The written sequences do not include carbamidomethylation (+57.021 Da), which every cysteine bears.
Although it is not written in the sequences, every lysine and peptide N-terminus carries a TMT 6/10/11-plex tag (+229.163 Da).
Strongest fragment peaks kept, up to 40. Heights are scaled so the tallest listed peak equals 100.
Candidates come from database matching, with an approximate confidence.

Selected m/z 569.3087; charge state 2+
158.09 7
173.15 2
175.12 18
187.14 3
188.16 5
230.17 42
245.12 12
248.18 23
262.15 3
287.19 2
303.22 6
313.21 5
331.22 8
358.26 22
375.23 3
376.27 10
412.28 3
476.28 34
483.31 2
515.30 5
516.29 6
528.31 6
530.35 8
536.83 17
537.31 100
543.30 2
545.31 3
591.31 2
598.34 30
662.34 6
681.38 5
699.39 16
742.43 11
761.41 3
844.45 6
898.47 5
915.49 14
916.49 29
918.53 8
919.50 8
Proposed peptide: M(+15.99)VADTISR
Match probability: 99%
Molecular formula: C44[13C]4H85N12[15N]O16S; Explained intensity: 49%; Bonds covered: 6 of 7; Protein's organism: Homo sapiens; Observed mass: 1136.603 Da; Order taken from the database: V2-A3
Annotation: {"175.12": "y1", "262.15": "y2", "375.23": "y3", "591.31": "y5", "761.41": "y7", "662.34": "b4", "158.09": "y1-NH3", "245.12": "y2-NH3", "412.28": "b2-CH4SO", "483.31": "b3-CH4SO", "598.34": "b4-CH4SO", "699.39": "b5-CH4SO", "537.31": "parent-CH4SO^2", "230.17": "tag ion"}

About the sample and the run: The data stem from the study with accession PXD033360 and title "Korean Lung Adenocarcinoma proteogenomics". Material from Homo sapiens was analysed. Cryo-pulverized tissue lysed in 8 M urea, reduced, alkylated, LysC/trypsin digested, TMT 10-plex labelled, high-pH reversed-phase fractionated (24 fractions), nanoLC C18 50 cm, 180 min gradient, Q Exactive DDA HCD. The sample: material: lung tissue; clinical group: never-smoker lung adenocarcinoma without EGFR or ALK alteration; extract: tryptic peptides, high-pH reversed-phase fraction, global proteome; fraction: 18. Proteins were proteolysed with trypsin. Acquisition details: instrument Q Exactive, fragmentation HCD.